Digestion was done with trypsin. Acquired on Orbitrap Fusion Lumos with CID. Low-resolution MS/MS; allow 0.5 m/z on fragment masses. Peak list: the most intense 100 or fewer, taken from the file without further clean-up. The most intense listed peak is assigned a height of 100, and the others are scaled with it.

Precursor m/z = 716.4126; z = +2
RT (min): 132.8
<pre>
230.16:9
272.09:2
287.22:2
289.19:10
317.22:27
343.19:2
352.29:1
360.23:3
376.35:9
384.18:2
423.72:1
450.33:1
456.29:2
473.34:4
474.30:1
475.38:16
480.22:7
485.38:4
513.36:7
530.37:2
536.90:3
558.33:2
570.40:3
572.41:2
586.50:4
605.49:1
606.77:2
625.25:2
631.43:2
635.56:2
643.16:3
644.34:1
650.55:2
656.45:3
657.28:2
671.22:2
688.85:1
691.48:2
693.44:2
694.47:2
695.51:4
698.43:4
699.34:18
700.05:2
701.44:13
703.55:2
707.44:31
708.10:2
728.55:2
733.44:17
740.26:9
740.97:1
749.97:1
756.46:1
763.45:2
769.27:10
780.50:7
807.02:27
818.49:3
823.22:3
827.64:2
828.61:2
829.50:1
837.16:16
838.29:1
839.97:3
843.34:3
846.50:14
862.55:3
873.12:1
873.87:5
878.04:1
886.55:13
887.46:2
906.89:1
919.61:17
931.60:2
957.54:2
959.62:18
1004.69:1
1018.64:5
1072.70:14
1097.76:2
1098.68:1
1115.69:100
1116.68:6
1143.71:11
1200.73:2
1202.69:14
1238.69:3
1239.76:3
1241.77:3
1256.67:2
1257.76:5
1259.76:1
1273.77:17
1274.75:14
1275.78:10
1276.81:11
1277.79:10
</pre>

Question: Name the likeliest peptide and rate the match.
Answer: (tmt)-SPVGEFLLAGGR
Confidence: 99%

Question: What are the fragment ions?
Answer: y11 1115.69, precursor-H2O²⁺ 707.44, b1 317.22, b7 959.62, b5 699.34, y9 919.61, y7 733.44, b8 1072.70, b6 846.50, b9 1143.71, y3 289.19, b3 513.36, y11 isotope 1116.68, b11 1257.76, y10 1018.64, y5 473.34, a3 485.38, y6 586.50, a6 818.49, y4 360.23, b4 570.40, y8 862.55, y11²⁺ 558.33, y3-NH3 272.09, y5-NH3 456.29, y5 isotope 474.30

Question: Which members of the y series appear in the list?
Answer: y3, y4, y5, y6, y7, y8, y9, y10 and y11.

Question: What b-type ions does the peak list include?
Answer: b1, b3, b4, b5, b6, b7, b8, b9 and b11.